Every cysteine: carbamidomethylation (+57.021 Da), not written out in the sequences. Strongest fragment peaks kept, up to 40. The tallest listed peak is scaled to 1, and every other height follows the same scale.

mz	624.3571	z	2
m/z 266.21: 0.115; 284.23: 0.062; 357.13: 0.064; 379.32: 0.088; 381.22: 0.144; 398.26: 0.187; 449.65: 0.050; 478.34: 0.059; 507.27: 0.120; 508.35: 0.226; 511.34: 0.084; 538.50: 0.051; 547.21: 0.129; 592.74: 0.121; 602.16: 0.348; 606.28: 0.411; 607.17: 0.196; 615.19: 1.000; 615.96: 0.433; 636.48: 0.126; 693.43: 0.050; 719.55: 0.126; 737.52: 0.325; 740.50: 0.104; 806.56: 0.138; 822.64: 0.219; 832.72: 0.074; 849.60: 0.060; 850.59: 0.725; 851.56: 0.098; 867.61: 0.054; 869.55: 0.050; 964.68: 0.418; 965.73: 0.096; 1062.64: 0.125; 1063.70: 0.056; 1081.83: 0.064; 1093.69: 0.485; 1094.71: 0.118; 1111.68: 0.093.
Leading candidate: R[+10.0083]VIEQTINEK[+8.0142] (very high)
Mods: a heavy SILAC label on R1 and a heavy SILAC label on K10 | Chemical formula: C40[13C]12H92N10[15N]6O18 | Calculated monoisotopic mass: 1246.7000 Da | Mass error: -0.3 ppm | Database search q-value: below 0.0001 | From protein: Acetyl-coenzyme A carboxylase carboxyl transferase subunit beta (accD, A6QHN5) | Protein positions: 234-243 | Protein's organism: Staphylococcus aureus | Precursor neutral mass: 1246.700 Da | Stretches of unproven order: V2-I3
Fragment annotation:
m/z 266.21: 0.115 = b2 or y2-H2O; 284.23: 0.062 = y2; 357.13: 0.064 = unassigned; 379.32: 0.088 = b3; 381.22: 0.144 = y3-NH3; 398.26: 0.187 = y3; 449.65: 0.050 = unassigned; 478.34: 0.059 = unassigned; 507.27: 0.120 = unassigned; 508.35: 0.226 = b4; 511.34: 0.084 = y4; 538.50: 0.051 = unassigned; 547.21: 0.129 = unassigned; 592.74: 0.121 = unassigned; 602.16: 0.348 = unassigned; 606.28: 0.411 = unassigned; 607.17: 0.196 = unassigned; 615.19: 1.000 = precursor-H2O(2+); 615.96: 0.433 = unassigned; 636.48: 0.126 = b5; 693.43: 0.050 = unassigned; 719.55: 0.126 = b6-H2O; 737.52: 0.325 = b6; 740.50: 0.104 = y6; 806.56: 0.138 = unassigned; 822.64: 0.219 = a7; 832.72: 0.074 = b7-H2O; 849.60: 0.060 = unassigned; 850.59: 0.725 = b7; 851.56: 0.098 = unassigned; 867.61: 0.054 = unassigned; 869.55: 0.050 = y7; 964.68: 0.418 = b8; 965.73: 0.096 = b8+i; 1062.64: 0.125 = unassigned; 1063.70: 0.056 = unassigned; 1081.83: 0.064 = y9; 1093.69: 0.485 = b9; 1094.71: 0.118 = b9+i; 1111.68: 0.093 = unassigned.

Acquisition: The sample material stems from Staphylococcus aureus subsp. aureus str. Newman. The sample: strain: Newman; material: cells; medium: chemically defined medium without methionine; treatment: methionine addition after methionine deprivation; dose: 10 mM methionine. Peptides were produced with trypsin as the protease. The fragment scans are low resolution (about ±0.5 m/z).